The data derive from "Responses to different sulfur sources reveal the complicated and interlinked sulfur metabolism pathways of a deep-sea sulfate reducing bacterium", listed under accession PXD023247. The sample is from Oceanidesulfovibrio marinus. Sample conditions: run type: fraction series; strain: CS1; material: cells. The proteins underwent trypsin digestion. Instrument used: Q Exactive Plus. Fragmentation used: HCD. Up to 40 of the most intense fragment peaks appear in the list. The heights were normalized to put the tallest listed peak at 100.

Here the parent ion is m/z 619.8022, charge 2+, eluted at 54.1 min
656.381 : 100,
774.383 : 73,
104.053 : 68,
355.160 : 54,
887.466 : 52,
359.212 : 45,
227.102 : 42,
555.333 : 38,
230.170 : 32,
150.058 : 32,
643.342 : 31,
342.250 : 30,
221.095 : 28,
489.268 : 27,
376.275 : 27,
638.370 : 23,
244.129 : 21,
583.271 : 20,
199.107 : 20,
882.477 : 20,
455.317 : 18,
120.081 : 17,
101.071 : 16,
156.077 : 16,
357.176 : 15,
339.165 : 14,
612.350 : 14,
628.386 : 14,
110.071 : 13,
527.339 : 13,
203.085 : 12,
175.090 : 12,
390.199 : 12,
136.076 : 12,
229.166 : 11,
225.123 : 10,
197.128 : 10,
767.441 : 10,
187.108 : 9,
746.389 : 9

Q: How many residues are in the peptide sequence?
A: A total of 9 residues.

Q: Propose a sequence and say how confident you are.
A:
#1 [TMT6plex]-C[Carbamidomethyl]VPGMLMAM (prob. 99%)

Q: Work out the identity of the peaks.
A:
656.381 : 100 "unknown",
774.383 : 73 "b_5",
104.053 : 68 "immonium M",
355.160 : 54 "unknown",
887.466 : 52 "b_6",
359.212 : 45 "unknown",
227.102 : 42 "unknown",
555.333 : 38 "unknown",
230.170 : 32 "intact tag",
150.058 : 32 "y_1",
643.342 : 31 "b_4",
342.250 : 30 "unknown",
221.095 : 28 "y_2",
489.268 : 27 "b_2",
376.275 : 27 "unknown",
638.370 : 23 "unknown",
244.129 : 21 "unknown",
583.271 : 20 "unknown",
199.107 : 20 "unknown",
882.477 : 20 "unknown",
455.317 : 18 "unknown",
120.081 : 17 "unknown",
101.071 : 16 "unknown",
156.077 : 16 "unknown",
357.176 : 15 "unknown",
339.165 : 14 "unknown",
612.350 : 14 "unknown",
628.386 : 14 "unknown",
110.071 : 13 "unknown",
527.339 : 13 "unknown",
203.085 : 12 "y_2-H2O",
175.090 : 12 "unknown",
390.199 : 12 "b_1",
136.076 : 12 "unknown",
229.166 : 11 "unknown",
225.123 : 10 "unknown",
197.128 : 10 "unknown",
767.441 : 10 "unknown",
187.108 : 9 "unknown",
746.389 : 9 "a_5"

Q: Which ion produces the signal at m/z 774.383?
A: m/z 774.383: b_5, the first 5 residues (CVPGM), charge 1+.

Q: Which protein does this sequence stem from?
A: Dihydroxy-acid dehydratase (ilvD, A0A6P1ZKK4), residues 122 to 130.

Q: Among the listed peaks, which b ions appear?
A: b1, b2, b4, b5 and b6.

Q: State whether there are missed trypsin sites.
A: No missed cleavages.